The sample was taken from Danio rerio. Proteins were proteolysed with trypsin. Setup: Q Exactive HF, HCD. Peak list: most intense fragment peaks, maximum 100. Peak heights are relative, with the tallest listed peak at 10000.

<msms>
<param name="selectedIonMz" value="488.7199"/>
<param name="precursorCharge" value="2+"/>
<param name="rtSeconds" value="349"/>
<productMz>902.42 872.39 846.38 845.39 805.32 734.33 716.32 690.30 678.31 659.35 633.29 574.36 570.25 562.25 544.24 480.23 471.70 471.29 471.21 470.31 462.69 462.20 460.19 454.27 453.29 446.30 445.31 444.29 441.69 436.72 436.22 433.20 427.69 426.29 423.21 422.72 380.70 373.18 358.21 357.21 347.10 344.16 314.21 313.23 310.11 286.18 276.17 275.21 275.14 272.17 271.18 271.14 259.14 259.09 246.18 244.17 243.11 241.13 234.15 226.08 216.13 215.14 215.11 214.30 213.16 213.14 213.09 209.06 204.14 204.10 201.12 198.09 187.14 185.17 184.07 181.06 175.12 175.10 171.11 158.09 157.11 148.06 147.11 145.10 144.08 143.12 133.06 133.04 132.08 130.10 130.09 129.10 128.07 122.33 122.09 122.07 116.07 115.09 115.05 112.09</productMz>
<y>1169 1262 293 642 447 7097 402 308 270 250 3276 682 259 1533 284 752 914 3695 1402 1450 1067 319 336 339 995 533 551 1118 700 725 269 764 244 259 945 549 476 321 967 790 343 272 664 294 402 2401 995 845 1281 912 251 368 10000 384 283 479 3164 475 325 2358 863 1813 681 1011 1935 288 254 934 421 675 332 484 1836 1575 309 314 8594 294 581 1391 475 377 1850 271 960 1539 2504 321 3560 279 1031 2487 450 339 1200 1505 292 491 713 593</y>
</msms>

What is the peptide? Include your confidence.
NQTAEREE
Estimated confidence: very strong

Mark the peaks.
148.06 y1; 433.20 y3; 562.25 y4; 633.29 y5; 734.33 y6; 243.11 b2; 344.16 b3; 544.24 b5; 259.09 y2-H2O; 716.32 y6-H2O; 226.08 b2-NH3; 215.11 a2; 112.09 immonium R-NH3

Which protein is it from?
Heat shock cognate 71 kDa protein (hspa8, Q90473), residues 584 to 591.

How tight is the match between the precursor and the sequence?
The computed m/z is 488.7202; the error is therefore -0.5 ppm.

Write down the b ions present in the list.
b2, b3 and b5.